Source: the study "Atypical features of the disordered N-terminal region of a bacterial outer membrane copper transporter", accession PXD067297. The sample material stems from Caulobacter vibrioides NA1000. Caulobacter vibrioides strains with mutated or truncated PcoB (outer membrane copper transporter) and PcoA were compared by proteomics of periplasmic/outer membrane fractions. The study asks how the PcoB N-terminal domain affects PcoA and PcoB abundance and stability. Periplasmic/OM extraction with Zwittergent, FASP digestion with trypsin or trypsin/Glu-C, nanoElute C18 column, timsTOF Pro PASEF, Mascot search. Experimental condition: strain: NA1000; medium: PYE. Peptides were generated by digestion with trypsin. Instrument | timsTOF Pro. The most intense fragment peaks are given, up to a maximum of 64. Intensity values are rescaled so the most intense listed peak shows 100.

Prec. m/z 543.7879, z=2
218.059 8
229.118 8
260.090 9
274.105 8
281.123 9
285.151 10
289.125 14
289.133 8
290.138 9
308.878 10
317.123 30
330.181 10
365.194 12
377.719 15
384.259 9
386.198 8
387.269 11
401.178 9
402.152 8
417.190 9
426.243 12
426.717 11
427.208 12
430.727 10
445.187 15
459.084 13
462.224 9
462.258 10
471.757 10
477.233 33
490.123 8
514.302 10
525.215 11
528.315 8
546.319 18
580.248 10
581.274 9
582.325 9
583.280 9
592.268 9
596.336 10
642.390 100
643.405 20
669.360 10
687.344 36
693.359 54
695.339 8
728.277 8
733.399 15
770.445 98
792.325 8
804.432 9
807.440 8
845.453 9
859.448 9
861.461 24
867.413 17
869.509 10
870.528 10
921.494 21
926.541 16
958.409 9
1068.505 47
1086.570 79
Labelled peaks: y3 at 387.27, y6 at 642.39, y7 at 770.45, y8 at 869.51, y9 at 926.54, b2 at 218.06, b3 at 317.12, b4 at 445.19, y5-NH3 at 528.32, b5-NH3 at 525.22, a3 at 289.13, a4 at 417.19, p at 1086.57
Proposed sequence: C(cam)GVQPSAIVR
Assignment confidence: secure, 99%
Other candidates: none found
PTMs: carbamidomethylation on C1
Calculated monoisotopic mass: 1085.5652 Da
Intensity explained: 37%
Bonds covered: 5 of 9
Precursor neutral mass: 1085.561 Da
Order taken from the database: P5-A7, I8-R10